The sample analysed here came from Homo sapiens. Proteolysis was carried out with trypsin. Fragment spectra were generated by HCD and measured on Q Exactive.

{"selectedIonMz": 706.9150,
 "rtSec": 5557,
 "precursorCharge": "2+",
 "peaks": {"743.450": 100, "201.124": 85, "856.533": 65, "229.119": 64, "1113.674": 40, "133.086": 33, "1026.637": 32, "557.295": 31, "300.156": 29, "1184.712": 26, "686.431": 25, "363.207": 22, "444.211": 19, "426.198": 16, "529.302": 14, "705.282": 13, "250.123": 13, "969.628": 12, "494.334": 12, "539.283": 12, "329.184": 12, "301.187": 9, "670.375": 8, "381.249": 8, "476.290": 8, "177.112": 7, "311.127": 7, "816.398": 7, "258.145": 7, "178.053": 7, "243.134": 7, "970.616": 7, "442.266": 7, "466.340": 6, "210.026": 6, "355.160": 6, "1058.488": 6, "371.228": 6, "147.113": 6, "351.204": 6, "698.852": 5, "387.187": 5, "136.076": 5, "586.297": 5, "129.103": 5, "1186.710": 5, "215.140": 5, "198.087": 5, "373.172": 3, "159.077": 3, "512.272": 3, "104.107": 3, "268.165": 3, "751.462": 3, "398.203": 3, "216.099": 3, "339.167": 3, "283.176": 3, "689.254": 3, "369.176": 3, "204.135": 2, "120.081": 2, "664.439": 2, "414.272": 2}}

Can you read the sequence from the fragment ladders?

The precursor appears at m/z 706.9150 with charge 2+; its neutral mass is 1411.815 Da.

In the y series, reading runs from the C-terminus and begins at water plus a proton (19.018):
y1 147.113: +128.095 = K
y2 250.123: +103.010 = C
y3 363.207: +113.084 = L/I
y4 476.290: +113.083 = L/I
y6 686.431: +210.141 = a mass that would fit L/I + P
y7 743.450: +57.019 = G
y8 856.533: +113.083 = L/I
y9 969.628: +113.095 = L/I
y10 1026.637: +57.009 = G
y11 1113.674: +87.037 = S
y12 1184.712: +71.038 = A
MH+ minus the last y ion: 228.11 = a mass that would fit D + L/I, or E + V, or M + P

From a start of one proton (1.007), the b ions read from the N-terminal end:
b2 229.119: +228.112 = a mass that would fit D + L/I, or E + V, or M + P
b3 300.156: +71.037 = A
b4 387.187: +87.031 = S
b5 444.211: +57.024 = G
b6 557.295: +113.084 = L/I
b7 670.375: +113.080 = L/I

So far the sequence reads [228.112 Da]ASGLLG[210.141 Da]LLCK, with masses in place of the unread parts. Leu and Ile weigh the same, so both are written L.

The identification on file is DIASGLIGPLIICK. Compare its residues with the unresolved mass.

228.112 = DI (calculated 228.111)
210.141 = PL (calculated 210.137)
Calculated mass 1411.811 Da; observed 1411.815 Da.

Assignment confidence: 0.99
What each peak is:
129.103,y1-H2O
147.113,y1
159.077,int(AS)
198.087,int(ASG-H2O)
201.124,a2
216.099,int(ASG)
229.119,b2
250.123,y2
258.145,int(SGL)
268.165,int(IGP)
300.156,b3
329.184,int(IASG)
363.207,y3
369.176,b4-H2O
371.228,int(SGLI)
381.249,int(LIGP)
387.187,b4
426.198,b5-H2O
444.211,b5
476.290,y4
529.302,a6
539.283,b6-H2O
557.295,b6
670.375,b7
686.431,y6
743.450,y7
856.533,y8
969.628,y9
1026.637,y10
1113.674,y11
1184.712,y12